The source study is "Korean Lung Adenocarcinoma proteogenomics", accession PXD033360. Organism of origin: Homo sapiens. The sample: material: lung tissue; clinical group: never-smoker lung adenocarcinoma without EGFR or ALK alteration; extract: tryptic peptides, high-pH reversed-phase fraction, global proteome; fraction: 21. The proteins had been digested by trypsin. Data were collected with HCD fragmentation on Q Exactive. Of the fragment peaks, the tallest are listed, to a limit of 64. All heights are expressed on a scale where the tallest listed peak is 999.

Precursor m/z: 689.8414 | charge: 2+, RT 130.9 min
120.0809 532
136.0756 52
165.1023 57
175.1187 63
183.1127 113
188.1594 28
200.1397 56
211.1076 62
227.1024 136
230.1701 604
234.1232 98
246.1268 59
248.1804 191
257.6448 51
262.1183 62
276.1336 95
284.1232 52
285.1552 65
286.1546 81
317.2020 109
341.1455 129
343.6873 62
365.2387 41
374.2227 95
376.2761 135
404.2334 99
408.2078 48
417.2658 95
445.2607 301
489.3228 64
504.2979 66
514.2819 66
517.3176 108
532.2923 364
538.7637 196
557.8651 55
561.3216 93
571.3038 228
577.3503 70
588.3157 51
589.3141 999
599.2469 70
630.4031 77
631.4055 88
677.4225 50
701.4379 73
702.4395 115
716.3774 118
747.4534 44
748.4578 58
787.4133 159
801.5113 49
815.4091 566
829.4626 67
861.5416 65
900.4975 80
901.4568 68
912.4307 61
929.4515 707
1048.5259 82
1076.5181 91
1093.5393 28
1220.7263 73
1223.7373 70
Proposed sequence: [TMT6plex]-SGASGPENFQVG (prob. 99%)
PTMs: a TMT 6/10/11-plex tag on the N-terminus; Molecular formula: C56[13C]4H92N15[15N]O21; Theoretical neutral mass: 1377.6727 Da; Explained intensity: 67%; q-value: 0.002; Source protein: Talin-1 (TLN1, Q9Y490); Measured neutral mass: 1377.668 Da; Specificity: one end was not made by the enzyme
Fragment ions: immonium F (120.0809), internal-PE (227.1024), intact tag (230.1701), internal-NF-CO (234.1232), internal-NF (262.1183), internal-FQ (276.1336), internal-GPE (284.1232), y3-H2O (285.1552), b1 (317.2020), internal-PEN (341.1455), b2 (374.2227), a3 (417.2658), b3 (445.2607), a4 (504.2979), b4-H2O (514.2819), b4 (532.2923), a5 (561.3216), b5-H2O (571.3038), b5 (589.3141), a7 (787.4133), b7 (815.4091), a8 (901.4568), b8-NH3 (912.4307), b8 (929.4515), a9 (1048.5259), b9 (1076.5181)